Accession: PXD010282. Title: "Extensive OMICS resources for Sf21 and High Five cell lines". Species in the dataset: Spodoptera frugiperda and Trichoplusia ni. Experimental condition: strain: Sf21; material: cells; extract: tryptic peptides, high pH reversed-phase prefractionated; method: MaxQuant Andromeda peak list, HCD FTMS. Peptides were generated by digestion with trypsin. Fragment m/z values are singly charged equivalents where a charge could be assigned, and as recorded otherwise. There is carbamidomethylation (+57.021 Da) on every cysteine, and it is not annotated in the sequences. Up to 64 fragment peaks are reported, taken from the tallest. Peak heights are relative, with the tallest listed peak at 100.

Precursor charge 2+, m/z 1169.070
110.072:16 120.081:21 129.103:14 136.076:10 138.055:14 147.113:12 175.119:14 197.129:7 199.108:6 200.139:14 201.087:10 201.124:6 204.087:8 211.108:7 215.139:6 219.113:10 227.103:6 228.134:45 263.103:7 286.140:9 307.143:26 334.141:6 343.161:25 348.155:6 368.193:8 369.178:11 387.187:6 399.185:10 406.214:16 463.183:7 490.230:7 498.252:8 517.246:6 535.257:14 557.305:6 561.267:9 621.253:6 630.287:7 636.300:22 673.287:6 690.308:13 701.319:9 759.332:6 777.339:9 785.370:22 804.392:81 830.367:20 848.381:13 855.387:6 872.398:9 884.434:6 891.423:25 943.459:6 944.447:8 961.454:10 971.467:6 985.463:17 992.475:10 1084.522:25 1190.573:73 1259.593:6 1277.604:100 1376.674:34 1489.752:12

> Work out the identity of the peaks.
  147.113 y1
  307.143 y2
  406.214 y3
  535.257 y4
  636.300 y5
  804.392 y7
  891.423 y8
  992.475 y9
  1190.573 y11
  1277.604 y12
  1376.674 y13
  1489.752 y14
  228.134 b2
  343.161 b3
  490.230 b4
  561.267 b5
  690.308 b6
  777.339 b7
  848.381 b8
  961.454 b9
  129.103 y1-18
  517.246 y4-18
  1259.593 y12-18
  211.108 b2-17
  673.287 b6-17
  759.332 b7-18
  830.367 b8-18
  943.459 b9-18
  200.139 a2
  199.108 PT internal
  201.087 AE internal
  219.113 FA internal
  263.103 DF internal
  286.140 SPT internal
  334.141 DFA internal
  348.155 FAE internal
  387.187 SPTT internal
  399.185 PATE internal
  463.183 DFAE internal
  120.081 immonium F

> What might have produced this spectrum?
* NLDFAESALVSPTTSPATEVCK | 0.99

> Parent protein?
SFRICE_005590 (SFRICE_005590, A0A2H1V0F4, Spodoptera frugiperda), residues 54 to 75 (not unique: other genes encoding it, 1).

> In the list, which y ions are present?
y1, y2, y3, y4, y5, y7, y8, y9, y11, y12, y13 and y14.

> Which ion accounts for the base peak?
You are looking at y12 at m/z 1277.604, which corresponds to the last 12 residues (SPTTSPATEVCK), charge 1+.